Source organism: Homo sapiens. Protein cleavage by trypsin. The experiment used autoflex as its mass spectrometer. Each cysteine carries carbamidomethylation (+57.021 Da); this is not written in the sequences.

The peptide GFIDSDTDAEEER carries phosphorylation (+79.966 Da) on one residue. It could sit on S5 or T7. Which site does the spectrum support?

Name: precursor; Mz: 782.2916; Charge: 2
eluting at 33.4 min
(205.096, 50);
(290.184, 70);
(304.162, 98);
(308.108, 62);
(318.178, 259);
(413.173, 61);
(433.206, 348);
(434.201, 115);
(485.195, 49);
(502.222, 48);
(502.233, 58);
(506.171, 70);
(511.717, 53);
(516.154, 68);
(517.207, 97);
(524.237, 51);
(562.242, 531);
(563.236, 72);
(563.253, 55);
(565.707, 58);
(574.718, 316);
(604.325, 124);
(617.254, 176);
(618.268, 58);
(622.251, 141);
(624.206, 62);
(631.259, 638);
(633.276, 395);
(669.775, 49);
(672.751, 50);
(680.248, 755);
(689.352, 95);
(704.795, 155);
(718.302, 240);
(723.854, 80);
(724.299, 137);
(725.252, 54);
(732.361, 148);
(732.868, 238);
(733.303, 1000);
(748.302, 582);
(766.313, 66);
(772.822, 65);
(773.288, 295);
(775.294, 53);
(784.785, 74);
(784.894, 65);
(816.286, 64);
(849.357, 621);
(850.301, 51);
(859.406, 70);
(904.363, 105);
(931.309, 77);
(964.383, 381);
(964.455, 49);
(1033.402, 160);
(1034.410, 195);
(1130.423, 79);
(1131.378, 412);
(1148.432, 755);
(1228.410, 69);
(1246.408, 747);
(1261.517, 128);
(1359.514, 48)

What is seen for y7 at 849.357 and y8 at 964.383 fits S5 and does not fit T7. The modification resides on S5; written in full, GFIDS(ph)DTDAEEER.

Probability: 99%
Peak assignments:
| m/z | ion |
|---|---|
| 733.303 | p-H3PO4 2+ |
| 680.248 | y11 2+ |
| 1148.432 | y10-H3PO4 |
| 1246.408 | y10 |
| 631.259 | y11-H3PO4 2+ |
| 849.357 | y7 |
| 748.302 | y6 |
| 562.242 | y4 |
| 1131.378 | b10 |
| 633.276 | y5 |
| 964.383 | y8 |
| 433.206 | b4 |
| 574.718 | y10-H3PO4 2+ |
| 773.288 | p-H2O 2+ |
| 318.178 | b3 |
| 718.302 | b7-H3PO4 |
| 1034.410 | b10-H3PO4 M+1 |
| 617.254 | b6-H3PO4 |
| 1033.402 | b10-H3PO4 |
| 704.795 | y12-H3PO4 2+ |
| 1261.517 | y11-H3PO4 |
| 904.363 | b9-H3PO4 |
| 304.162 | y2 |
| 517.207 | y9-H3PO4 2+ |
| 931.309 | b8 |
| 290.184 | a3 |
| 1228.410 | y10-H2O |
| 816.286 | b7 |
| 502.233 | b5-H3PO4 |
| 205.096 | b2 |
| 1359.514 | y11 |